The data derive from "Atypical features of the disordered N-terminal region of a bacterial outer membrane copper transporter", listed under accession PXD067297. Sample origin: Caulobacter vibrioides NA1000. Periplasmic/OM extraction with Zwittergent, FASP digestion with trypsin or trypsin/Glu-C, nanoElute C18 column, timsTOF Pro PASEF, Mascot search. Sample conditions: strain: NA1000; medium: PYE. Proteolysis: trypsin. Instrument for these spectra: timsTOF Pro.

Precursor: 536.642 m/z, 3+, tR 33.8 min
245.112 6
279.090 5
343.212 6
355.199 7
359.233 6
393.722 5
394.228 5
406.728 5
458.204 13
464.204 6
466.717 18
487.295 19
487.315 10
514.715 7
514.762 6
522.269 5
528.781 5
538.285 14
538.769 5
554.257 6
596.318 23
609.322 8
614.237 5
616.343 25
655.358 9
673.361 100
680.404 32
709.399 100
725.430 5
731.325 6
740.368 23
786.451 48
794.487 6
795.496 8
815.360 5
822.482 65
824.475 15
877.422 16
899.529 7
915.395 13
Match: AAERPAIIIGQ[Deamidated]GALAR (90%)
PTMs: deamidation on Q11
Monoisotopic mass: 1606.9155 Da
Protein: NADH-quinone oxidoreductase (nuoG, A0A0H3C8S6)
Protein positions: 436-451
Residues whose order the peaks leave open: A1-A6, G12-A13, L14-R16
Fragment ions:
359.233,y3
487.295,y5
616.343,y6
673.361,y7
786.451,y8
393.722,y8(2+)
899.529,y9
596.318,b6
709.399,b7
355.199,b7(2+)
822.482,b8
794.487,a8